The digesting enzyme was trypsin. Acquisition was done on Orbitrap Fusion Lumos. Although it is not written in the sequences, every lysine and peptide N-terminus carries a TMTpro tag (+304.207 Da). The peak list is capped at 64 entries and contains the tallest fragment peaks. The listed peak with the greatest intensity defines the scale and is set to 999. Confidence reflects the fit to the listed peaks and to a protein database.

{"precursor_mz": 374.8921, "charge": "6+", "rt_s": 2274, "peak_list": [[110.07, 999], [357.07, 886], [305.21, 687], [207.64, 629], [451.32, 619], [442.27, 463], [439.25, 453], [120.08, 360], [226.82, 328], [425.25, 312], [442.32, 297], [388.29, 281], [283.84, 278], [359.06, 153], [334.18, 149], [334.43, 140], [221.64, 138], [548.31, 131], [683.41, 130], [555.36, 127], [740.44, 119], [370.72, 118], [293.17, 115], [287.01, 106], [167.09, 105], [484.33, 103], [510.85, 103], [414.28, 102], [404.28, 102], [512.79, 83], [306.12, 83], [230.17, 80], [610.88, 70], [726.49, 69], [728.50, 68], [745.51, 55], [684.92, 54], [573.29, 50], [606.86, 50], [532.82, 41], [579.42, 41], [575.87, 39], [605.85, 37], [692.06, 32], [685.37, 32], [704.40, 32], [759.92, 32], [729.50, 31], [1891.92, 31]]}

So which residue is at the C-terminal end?
Lysine (K).

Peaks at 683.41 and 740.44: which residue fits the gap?
The separation is 57.03, consistent with glycine (G) at residue mass 57.02.

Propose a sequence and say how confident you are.
HLQGHFAEHKK
ID confidence: firm, 99%

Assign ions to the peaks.
110.07 -> H immonium | 305.21 -> cleaved tag | 451.32 -> y1 | 442.27 -> b1 | 439.25 -> b5^2 | 120.08 -> F immonium | 442.32 -> y2^2 | 221.64 -> b1^2 | 548.31 -> b7^2 | 683.41 -> b3 | 555.36 -> b2 | 740.44 -> b4 | 370.72 -> b4^2 | 293.17 -> b5^3 | 510.85 -> y3^2 | 414.28 -> a1 | 512.79 -> b6^2 | 610.88 -> y5^2

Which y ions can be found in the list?
y1, y2, y3 and y5.

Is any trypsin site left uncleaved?
1 altogether: after K10.